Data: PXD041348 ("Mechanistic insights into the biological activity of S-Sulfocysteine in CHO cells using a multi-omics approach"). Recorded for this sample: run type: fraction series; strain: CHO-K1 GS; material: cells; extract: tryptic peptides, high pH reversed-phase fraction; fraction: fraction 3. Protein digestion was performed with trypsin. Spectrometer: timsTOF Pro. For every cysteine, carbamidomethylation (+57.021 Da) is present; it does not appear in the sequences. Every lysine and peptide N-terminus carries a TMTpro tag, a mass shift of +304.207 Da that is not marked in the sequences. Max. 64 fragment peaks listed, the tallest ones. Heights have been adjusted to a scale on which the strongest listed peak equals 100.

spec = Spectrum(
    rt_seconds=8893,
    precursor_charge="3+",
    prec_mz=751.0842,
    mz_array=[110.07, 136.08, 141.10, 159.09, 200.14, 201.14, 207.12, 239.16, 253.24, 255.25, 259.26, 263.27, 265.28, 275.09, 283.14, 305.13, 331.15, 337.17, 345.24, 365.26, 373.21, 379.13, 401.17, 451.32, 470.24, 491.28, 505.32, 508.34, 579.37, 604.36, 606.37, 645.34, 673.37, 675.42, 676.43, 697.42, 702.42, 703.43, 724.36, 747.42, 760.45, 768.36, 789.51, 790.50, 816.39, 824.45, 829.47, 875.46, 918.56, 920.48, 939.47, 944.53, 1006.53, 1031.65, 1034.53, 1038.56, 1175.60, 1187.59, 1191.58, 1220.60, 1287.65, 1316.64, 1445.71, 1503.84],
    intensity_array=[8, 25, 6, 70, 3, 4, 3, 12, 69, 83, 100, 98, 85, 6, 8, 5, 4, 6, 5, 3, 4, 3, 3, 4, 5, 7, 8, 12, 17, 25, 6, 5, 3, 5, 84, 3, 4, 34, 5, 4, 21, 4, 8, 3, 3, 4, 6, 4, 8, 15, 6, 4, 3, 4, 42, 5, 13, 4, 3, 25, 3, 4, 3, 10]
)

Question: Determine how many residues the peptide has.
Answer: Length: 15 residues.

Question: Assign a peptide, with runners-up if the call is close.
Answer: ADIVGCNWLELPAGK
Conf.: 99%

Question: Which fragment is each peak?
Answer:
| m/z | ion |
|---|---|
| 159.09 | immonium W |
| 451.32 | y1 |
| 491.28 | b2 |
| 508.34 | y2 |
| 579.37 | y3 |
| 604.36 | b3 |
| 676.43 | y4 |
| 703.43 | b4 |
| 760.45 | b5 |
| 789.51 | y5 |
| 824.45 | y12²⁺ |
| 918.56 | y6 |
| 920.48 | b6 |
| 1006.53 | a7 |
| 1031.65 | y7 |
| 1034.53 | b7 |
| 1220.60 | b8 |
| 1445.71 | b10-NH3 |